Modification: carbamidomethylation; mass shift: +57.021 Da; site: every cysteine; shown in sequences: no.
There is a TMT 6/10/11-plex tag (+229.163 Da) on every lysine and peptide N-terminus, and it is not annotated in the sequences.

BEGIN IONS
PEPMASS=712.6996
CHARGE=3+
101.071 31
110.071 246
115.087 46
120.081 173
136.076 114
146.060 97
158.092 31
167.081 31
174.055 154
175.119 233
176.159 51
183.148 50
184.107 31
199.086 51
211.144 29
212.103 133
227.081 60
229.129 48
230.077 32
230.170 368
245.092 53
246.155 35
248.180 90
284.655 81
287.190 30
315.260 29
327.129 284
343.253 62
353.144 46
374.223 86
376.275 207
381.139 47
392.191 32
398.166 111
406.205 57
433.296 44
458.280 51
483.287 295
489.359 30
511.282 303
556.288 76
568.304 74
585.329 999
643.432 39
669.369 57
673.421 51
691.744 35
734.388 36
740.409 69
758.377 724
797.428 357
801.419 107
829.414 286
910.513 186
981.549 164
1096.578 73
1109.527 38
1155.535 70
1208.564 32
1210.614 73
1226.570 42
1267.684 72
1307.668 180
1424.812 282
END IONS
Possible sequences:
- GSHGW(kyn)APNDALGAIFYAR: probable
PTMs: oxidation to kynurenine on W5
Molecular formula: C94[13C]4H143N26[15N]O27
Precursor error: +0.9 ppm
Share of listed intensity explained: 65%
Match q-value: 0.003
Taxon: Nematostella vectensis
Measured neutral mass: 2135.077 Da
Peak identities:
175.119 → y1
246.155 → y2
556.288 → y4
669.369 → y5
740.409 → y6
797.428 → y7
910.513 → y8
981.549 → y9
1096.578 → y10
1210.614 → y11
1307.668 → y12
287.190 → b1
374.223 → b2
511.282 → b3
568.304 → b4
284.655 → b4²⁺
758.377 → b5
829.414 → b6
1155.535 → b9
1226.570 → b10
158.092 → y1-NH3
229.129 → y2-NH3
392.191 → y3-NH3
406.205 → b6-H2O²⁺
1208.564 → b10-H2O
483.287 → a3
801.419 → a6
184.107 → internal PN-CO
212.103 → internal PN
230.077 → internal ND
327.129 → internal PND
398.166 → internal APND
110.071 → imm. H
120.081 → imm. F
136.076 → imm. Y
230.170 → whole tag

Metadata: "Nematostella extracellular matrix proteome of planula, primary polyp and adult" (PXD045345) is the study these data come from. Organism of origin: Nematostella vectensis. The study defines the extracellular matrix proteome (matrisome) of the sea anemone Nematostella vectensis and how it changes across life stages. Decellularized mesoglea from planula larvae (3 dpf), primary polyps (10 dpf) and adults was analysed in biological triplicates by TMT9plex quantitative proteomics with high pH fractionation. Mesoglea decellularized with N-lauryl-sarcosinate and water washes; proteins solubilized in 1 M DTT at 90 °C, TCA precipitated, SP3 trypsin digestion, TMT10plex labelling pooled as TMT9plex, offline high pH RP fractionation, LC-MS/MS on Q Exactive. Experimental condition: material: decellularized mesoglea (extracellular matrix). The digestion used trypsin. Which instrument? Q Exactive.